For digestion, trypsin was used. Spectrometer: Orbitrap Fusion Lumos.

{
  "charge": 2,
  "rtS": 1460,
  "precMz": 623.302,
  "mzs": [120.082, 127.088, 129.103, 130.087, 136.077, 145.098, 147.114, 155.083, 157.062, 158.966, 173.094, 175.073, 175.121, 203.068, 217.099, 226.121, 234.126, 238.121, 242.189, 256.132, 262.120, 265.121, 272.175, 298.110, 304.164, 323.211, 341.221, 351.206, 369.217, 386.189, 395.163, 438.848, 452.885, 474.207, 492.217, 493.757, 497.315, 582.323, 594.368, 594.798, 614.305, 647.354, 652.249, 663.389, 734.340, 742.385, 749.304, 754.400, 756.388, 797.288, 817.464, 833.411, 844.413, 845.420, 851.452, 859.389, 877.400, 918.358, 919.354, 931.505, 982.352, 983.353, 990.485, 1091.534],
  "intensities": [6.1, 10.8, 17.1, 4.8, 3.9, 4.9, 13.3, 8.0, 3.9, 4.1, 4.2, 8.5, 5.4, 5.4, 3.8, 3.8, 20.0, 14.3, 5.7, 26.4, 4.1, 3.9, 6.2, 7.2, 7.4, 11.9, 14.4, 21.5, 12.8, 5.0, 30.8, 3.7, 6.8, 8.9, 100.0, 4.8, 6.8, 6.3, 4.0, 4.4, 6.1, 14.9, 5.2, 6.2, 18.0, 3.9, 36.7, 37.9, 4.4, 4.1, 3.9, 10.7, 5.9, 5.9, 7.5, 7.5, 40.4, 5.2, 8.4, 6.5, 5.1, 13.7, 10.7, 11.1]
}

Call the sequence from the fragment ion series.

Neutral mass 1244.589 Da (precursor m/z 623.302, 2+).

y ions read from the C-terminal end; the starting point is water plus a proton (19.018):
y1 147.114: +128.096 = K
y2 298.110: +150.996 = C(+47.98)
y3 395.163: +97.053 = P
y4 492.217: +97.054 = P
y5 652.249: +160.032 = C(+57.02)
y6 749.304: +97.055 = P
y7 877.400: +128.096 = K
y8 990.485: +113.085 = L/I
y9 1091.534: +101.049 = T
Subtract the last y ion from the whole peptide (MH+): 154.06 = a gap that fits G + P (order open)

From the N-terminus, the b series, with one proton (1.007) as its origin:
b2 155.083: +154.076 = a gap that fits G + P (order open)
b3 256.132: +101.049 = T
b4 369.217: +113.085 = L/I
b5 497.315: +128.098 = K
b6 594.368: +97.053 = P
b7 754.400: +160.032 = C(+57.02)
b8 851.452: +97.052 = P
Difference between MH+ less water and the last b ion: 376.13 = a gap of unknown composition

Combined: [gap 154.076]TLKPC[Carbamidomethyl]PPC[Trioxidation]K. These steps give only the mass of each gap. Leu and Ile weigh the same, so both are written L.

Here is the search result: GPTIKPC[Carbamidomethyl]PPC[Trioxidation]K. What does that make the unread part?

- GP: calculated 154.074, observed 154.076
Whole peptide: calculated 1244.589 Da, measured 1244.589.

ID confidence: 0.90
Interpreted peaks: 127.088 = a2 | 129.103 = y1-18 | 130.087 = y1-17 | 147.114 = y1 | 155.083 = b2 | 238.121 = b3-18 | 242.189 = int. IK | 256.132 = b3 | 298.110 = y2 | 341.221 = a4 | 351.206 = b4-18 | 369.217 = b4 | 386.189 = int. KPC[Carbamidomethyl] | 395.163 = y3 | 474.207 = y4-18 | 492.217 = y4 | 497.315 = b5 | 594.368 = b6 | 594.798 = y10^2 | 614.305 = parent-18^2 | 652.249 = y5 | 749.304 = y6 | 754.400 = b7 | 851.452 = b8 | 877.400 = y7 | 990.485 = y8 | 1091.534 = y9